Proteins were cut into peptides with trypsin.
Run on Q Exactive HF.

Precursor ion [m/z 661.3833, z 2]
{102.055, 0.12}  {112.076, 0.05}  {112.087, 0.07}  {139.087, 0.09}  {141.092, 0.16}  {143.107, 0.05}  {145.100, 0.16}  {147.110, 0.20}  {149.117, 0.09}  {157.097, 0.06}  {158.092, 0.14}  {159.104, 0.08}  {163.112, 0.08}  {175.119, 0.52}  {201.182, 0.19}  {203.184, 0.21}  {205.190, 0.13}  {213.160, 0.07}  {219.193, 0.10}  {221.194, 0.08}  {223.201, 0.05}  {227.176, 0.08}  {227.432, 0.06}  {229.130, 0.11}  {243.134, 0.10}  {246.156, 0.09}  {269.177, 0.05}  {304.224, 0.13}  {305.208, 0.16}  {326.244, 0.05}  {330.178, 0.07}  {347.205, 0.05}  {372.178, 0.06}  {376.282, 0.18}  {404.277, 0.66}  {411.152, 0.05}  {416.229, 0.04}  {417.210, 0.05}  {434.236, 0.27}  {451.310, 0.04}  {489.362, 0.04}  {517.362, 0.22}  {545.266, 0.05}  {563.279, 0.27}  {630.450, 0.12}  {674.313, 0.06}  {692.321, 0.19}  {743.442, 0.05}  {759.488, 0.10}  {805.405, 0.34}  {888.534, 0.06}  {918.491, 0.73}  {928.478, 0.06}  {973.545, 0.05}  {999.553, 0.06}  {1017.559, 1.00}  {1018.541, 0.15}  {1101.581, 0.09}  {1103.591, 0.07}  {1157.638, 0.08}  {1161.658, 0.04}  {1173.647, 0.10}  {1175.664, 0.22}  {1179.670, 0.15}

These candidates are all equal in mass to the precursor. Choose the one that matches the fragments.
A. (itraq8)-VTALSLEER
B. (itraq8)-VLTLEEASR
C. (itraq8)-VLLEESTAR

The answer is C, (itraq8)-VLLEESTAR. Matches among the b and y ions: 3 for A, 5 for B and 13 for C.

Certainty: 0.99
Annotated peaks: 918.491 y8; 404.277 b1; 175.119 y1; 805.405 y7; 434.236 y4; 563.279 y5; 517.362 b2; 692.321 y6; 376.282 a1; 158.092 y1-NH3; 102.055 E immonium; 630.450 b3; 229.130 y2-NH3; 759.488 b4; 243.134 internal-LE; 246.156 y2; 227.176 internal-LL; 330.178 y3-NH3; 112.087 R-NH3 immonium; 372.178 internal-LEE; 888.534 b5; 674.313 y6-H2O; 545.266 y5-H2O; 347.205 y3; 417.210 y4-NH3; 416.229 y4-H2O